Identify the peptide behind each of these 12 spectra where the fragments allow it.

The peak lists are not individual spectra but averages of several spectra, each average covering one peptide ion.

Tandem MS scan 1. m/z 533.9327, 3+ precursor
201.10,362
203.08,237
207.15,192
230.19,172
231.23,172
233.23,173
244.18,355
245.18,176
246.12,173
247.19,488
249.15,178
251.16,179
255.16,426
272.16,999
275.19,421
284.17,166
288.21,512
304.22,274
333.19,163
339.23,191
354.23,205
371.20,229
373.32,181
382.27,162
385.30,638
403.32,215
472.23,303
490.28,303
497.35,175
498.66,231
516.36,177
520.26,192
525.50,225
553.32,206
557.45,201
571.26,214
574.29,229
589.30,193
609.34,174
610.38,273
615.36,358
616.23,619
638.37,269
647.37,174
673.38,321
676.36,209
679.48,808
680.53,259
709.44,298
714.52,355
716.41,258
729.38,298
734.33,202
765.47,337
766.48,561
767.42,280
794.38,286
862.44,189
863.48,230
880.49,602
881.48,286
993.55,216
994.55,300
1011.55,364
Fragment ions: {"201.10": "b2", "272.16": "y2", "288.21": "b3", "385.30": "y3", "403.32": "b4", "472.23": "b5-H2O", "490.28": "b5", "571.26": "b6-H2O", "589.30": "b6", "679.48": "y5", "680.53": "y5 isotope", "766.48": "y6", "767.42": "y6 isotope", "863.48": "y7-NH3", "880.49": "y7", "881.48": "y7 isotope", "993.55": "y8-H2O", "1011.55": "y8"}
Proposed peptides: {"VTSN(+0.98)SVMNSFFIPR": 0.99}
Mods: deamidation on N4
Bond coverage: 10 of 13

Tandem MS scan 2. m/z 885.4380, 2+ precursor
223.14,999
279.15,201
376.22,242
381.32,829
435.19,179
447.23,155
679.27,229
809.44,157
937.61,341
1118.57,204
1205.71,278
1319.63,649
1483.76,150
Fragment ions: {"381.32": "y3", "809.44": "y7-NH3", "937.61": "y8-NH3", "1319.63": "y11"}
Proposed peptides: {"TVSYDSYQNAFIDL(+6.02)K": 0.60}

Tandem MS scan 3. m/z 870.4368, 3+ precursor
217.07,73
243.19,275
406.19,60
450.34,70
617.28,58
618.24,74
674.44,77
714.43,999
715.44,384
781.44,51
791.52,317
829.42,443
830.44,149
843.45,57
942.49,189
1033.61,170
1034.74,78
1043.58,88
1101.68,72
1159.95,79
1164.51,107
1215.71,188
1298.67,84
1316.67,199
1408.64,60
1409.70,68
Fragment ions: {"217.07": "b2", "617.28": "y5", "674.44": "b6-H2O", "714.43": "y6", "715.44": "y6 isotope", "791.52": "b7", "829.42": "y7", "830.44": "y7 isotope", "942.49": "y8", "1033.61": "b9", "1034.74": "b9 isotope", "1043.58": "y9", "1164.51": "b10", "1215.71": "y11", "1298.67": "y12-H2O", "1316.67": "y12"}
Proposed peptides: {"TDL(+6.02)DKLVIEMETN(+0.98)GTIDPEEAIR": 0.99}
Mods: a heavy SILAC label on L3 and deamidation on N13
Bond coverage: 11 of 22

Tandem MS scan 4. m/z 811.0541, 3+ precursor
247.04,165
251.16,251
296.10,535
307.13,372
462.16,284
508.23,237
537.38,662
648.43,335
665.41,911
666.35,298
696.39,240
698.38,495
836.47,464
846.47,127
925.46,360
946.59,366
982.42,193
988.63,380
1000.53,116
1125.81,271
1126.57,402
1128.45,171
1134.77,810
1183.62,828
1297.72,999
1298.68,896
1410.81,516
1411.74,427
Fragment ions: {"296.10": "a2", "508.23": "b4-H2O", "537.38": "y5", "648.43": "y6-NH3", "665.41": "y6", "666.35": "y6 isotope", "696.39": "a6", "946.59": "y9-NH3", "1125.81": "y20-H2O++", "1126.57": "y10", "1134.77": "y20++", "1183.62": "y11", "1297.72": "y12", "1298.68": "y12 isotope", "1410.81": "y13", "1411.74": "y13 isotope"}
Proposed peptides: {"YC(+57.02)DSVVC(+57.02)HINGYQGIQAAL(+6.02)EK": 0.90}
Mods: carbamidomethylation on C2, carbamidomethylation on C7 and a heavy SILAC label on L19
Bond coverage: 7 of 20

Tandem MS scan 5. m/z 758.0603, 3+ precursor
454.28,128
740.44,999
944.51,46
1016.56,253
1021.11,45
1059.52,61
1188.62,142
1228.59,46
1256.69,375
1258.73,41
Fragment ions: {"1016.56": "y9", "1228.59": "a11", "1256.69": "b11"}
Proposed peptides: {"VVYRPDINQGNYL(+6.02)TANDVSK": 0.60}

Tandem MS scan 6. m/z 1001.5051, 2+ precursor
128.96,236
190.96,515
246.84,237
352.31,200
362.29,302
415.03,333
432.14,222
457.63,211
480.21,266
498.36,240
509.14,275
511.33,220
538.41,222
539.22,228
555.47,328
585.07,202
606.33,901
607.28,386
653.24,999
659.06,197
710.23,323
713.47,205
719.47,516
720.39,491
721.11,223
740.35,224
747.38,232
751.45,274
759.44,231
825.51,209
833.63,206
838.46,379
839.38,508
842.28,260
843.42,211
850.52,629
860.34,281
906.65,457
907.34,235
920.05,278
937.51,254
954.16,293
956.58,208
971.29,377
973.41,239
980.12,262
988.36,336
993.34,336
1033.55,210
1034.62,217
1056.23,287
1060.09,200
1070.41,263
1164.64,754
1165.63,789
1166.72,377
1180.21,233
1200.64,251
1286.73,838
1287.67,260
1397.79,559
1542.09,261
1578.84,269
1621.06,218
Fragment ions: {"362.29": "y4", "509.14": "y5", "538.41": "b5", "606.33": "y6", "607.28": "y6 isotope", "653.24": "b6", "710.23": "b7", "747.38": "b15++", "759.44": "y8-NH3", "833.63": "y9", "838.46": "b8", "993.34": "parent-NH3++", "1164.64": "y12"}
Proposed peptides: {"THDAIDGKPFSGAVPFGSAK": 0.90}
Mods: none
Bond coverage: 8 of 19

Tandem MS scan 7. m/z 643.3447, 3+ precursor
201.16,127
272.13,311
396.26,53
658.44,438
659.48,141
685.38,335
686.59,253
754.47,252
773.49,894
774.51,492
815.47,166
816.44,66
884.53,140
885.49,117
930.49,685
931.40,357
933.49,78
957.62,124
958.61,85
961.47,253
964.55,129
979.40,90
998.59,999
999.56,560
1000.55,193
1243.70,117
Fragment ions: {"272.13": "b2", "658.44": "y6", "659.48": "y6 isotope", "685.38": "b6", "754.47": "b7-H2O", "773.49": "y7", "774.51": "y7 isotope", "815.47": "a8", "884.53": "y8-NH3", "930.49": "b9", "931.40": "b9 isotope", "998.59": "y9", "999.56": "y9 isotope", "1243.70": "y12"}
Proposed peptides: {"RN(+0.98)NLSVSASPQDIGVLTR": 0.50, "RNN(+0.98)LSVSASPQDIGVLTR": 0.40}
These differ only in where the modification sits.

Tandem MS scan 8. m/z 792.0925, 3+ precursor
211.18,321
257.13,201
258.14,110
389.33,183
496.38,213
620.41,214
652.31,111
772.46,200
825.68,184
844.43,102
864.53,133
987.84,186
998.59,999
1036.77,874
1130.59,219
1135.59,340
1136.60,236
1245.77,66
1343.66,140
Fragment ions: {"257.13": "b5++", "496.38": "b5-NH3", "620.41": "b12++", "825.68": "y15++", "987.84": "y18++", "1036.77": "y19++", "1135.59": "y10", "1136.60": "y10 isotope"}
Proposed peptides: {"SNTPILVDGKDVMPEVNAVL(+6.02)EK": 0.60}

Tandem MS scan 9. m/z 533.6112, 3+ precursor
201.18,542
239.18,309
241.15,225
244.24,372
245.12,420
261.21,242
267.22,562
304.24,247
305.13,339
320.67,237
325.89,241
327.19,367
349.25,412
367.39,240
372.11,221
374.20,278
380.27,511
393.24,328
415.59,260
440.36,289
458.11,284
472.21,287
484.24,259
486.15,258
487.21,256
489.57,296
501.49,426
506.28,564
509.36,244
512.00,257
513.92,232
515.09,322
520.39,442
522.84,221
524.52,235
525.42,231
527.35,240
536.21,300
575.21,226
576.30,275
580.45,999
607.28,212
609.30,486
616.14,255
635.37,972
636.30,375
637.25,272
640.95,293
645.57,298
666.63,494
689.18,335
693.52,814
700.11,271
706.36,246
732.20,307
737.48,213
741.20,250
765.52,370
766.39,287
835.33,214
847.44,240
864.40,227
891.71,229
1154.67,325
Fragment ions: {"201.18": "b2", "261.21": "y2", "380.27": "y3", "501.49": "b9-H2O++", "509.36": "y4", "580.45": "y5", "693.52": "y6", "700.11": "y12++", "706.36": "b6", "835.33": "b7", "1154.67": "y10"}
Proposed peptides: {"TVPM(+15.99)FNEALAEL(+6.02)NK": 0.99}
Mods: oxidation on M4 and a heavy SILAC label on L12
Bond coverage: 9 of 13

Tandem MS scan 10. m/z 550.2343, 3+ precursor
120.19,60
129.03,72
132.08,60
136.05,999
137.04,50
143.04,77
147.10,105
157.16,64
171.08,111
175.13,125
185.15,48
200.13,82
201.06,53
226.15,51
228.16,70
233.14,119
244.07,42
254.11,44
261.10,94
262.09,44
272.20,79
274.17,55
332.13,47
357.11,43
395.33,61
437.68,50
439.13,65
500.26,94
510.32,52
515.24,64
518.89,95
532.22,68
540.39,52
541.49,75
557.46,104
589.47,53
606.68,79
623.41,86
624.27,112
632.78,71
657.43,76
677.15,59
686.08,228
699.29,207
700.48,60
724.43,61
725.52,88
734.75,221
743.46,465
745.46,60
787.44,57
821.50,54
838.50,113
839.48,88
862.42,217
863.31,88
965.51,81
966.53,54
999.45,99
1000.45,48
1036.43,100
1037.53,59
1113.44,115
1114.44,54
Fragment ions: {"120.19": "immonium F", "136.05": "immonium Y", "157.16": "y1-H2O", "175.13": "y1", "261.10": "b2-H2O", "272.20": "y2-H2O", "439.13": "y3", "500.26": "y7++", "557.46": "y8++", "657.43": "y10++", "686.08": "y11++", "699.29": "y5", "700.48": "y5 isotope", "743.46": "y12++", "787.44": "b7", "862.42": "y6", "863.31": "y6 isotope", "999.45": "y7", "1000.45": "y7 isotope", "1113.44": "y8", "1114.44": "y8 isotope"}
Proposed peptides: {"YN(+0.98)GTVNHYFLC(+45.99)DR": 0.98}
Mods: deamidation on N2 and methylthio (MMTS) blocking on C11
Bond coverage: 9 of 12

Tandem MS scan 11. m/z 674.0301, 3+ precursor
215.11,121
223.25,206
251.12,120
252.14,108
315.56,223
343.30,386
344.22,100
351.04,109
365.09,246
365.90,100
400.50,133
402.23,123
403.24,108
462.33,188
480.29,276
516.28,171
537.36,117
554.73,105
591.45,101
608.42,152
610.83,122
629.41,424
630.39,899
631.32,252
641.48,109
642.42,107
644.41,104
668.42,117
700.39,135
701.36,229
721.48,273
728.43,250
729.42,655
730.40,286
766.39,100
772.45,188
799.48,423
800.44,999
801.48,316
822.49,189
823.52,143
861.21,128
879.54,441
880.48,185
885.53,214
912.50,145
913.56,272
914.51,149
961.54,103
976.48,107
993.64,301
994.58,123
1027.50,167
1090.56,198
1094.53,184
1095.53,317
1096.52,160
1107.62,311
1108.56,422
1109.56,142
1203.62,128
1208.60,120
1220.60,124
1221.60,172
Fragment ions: {"343.30": "y3", "462.33": "y4-H2O", "480.29": "y4", "516.28": "b4", "608.42": "y5", "610.83": "y11++", "630.39": "b5", "631.32": "b5 isotope", "641.48": "b12-H2O++", "721.48": "y6", "729.42": "b6", "730.40": "b6 isotope", "772.45": "a7", "800.44": "b7", "801.48": "b7 isotope", "822.49": "y7", "879.54": "y8", "880.48": "y8 isotope", "885.53": "a8", "913.56": "b8", "914.51": "b8 isotope", "993.64": "y9", "994.58": "y9 isotope", "1027.50": "b9", "1090.56": "y10-NH3", "1107.62": "y10", "1220.60": "y11"}
Proposed peptides: {"RN(+0.98)MINVALNNGTLQHPVK": 0.85, "RNMIN(+0.98)VALNNGTLQHPVK": 0.15}
These differ only in where the modification sits.
Mods: deamidation on N2
Bond coverage: 12 of 17

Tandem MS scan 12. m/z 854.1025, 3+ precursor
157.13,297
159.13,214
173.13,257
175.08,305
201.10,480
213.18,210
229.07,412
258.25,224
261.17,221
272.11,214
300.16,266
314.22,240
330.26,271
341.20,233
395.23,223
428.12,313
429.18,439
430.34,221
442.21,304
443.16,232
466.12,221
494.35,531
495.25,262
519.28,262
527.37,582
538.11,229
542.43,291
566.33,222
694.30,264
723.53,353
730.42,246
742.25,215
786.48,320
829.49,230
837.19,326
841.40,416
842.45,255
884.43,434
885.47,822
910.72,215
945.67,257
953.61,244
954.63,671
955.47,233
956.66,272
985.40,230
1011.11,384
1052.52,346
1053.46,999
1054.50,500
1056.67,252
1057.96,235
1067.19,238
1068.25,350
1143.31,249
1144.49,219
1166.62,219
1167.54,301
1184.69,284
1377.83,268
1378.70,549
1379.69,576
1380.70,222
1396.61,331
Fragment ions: {"157.13": "y1-H2O", "175.08": "y1", "201.10": "a2", "229.07": "b2", "272.11": "a3", "300.16": "b3", "429.18": "b4", "494.35": "y4", "527.37": "y9++", "694.30": "y6", "742.25": "b7", "841.40": "y7", "842.45": "y7 isotope", "953.61": "y17++ or b9", "1053.46": "y9", "1054.50": "y9 isotope", "1166.62": "y10 or y21++", "1184.69": "b22-H2O++", "1378.70": "y12", "1379.69": "y12 isotope"}
Proposed peptides: {"VEAEIISPNKTPDLPN(+0.98)FAETFAR": 0.95}
Mods: deamidation on N16
Bond coverage: 10 of 22

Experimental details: Biological source: Escherichia coli. Fragmented by HCD. Fragment m/z values are accurate only to about 0.5.